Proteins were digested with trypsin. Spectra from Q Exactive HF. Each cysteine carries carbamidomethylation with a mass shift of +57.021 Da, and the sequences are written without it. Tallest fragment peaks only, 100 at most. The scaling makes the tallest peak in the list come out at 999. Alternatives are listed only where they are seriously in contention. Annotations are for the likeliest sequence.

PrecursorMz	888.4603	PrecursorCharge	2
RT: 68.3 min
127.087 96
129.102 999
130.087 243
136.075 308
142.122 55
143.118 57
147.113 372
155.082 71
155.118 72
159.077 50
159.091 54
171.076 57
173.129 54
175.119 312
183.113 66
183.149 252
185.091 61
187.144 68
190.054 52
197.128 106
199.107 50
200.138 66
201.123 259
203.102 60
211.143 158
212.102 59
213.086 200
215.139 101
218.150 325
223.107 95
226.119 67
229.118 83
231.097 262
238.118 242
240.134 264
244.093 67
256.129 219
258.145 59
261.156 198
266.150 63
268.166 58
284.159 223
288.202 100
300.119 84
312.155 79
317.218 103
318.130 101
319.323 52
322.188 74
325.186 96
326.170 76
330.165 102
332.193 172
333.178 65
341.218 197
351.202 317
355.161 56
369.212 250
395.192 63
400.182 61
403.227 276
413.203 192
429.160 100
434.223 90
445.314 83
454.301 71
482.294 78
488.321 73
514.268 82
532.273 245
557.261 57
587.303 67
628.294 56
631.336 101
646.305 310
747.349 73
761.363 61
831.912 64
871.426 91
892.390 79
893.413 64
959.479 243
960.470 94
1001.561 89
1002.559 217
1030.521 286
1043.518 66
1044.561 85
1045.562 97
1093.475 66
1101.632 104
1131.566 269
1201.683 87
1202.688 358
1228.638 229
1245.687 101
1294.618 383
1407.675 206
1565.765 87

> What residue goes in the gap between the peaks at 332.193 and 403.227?
The residue matching the gap of 71.034 is alanine (A), residue mass 71.037.

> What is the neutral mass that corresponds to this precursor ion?
Using (m/z − 1.00728) × 2, the mass is 1774.906 Da.

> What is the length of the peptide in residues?
It has 18 residues.

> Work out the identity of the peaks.
- 147.113: y1 +K
- 261.156: y3 +GG
- 332.193: y4 +A
- 403.227: y5 +A
- 532.273: y6 +E
- 631.336: y7 +V
- 959.479: y10 +AQE
- 1030.521: y11 +A
- 1131.566: y12 +T
- 1294.618: y13 +Y
- 1565.765: y16 +GTI
- 831.912: y17(2+) +P
- 211.143: b2 +LP
- 268.166: b3 +G
- 369.212: b4 +T
- 482.294: b5 +I
- 129.102: y1-H2O
- 130.087: y1-NH3
- 514.268: y6-H2O
- 871.426: y9-NH3
- 351.202: b4-H2O
- 183.149: a2
- 341.218: a4
- 454.301: a5
- 238.118: internal PGT-H2O
- 256.129: internal PGT
- 400.182: internal AAQE
- 136.075: Imm-Y

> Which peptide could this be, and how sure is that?
LPGTIYTAAQEVEAAGGK (confidence 99%)

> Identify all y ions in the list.
y1, y3, y4, y5, y6, y7, y10, y11, y12, y13, y16 and y17.

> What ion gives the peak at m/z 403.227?
The peak at m/z 403.227 is y5: the last 5 residues (AAGGK), charge 1+.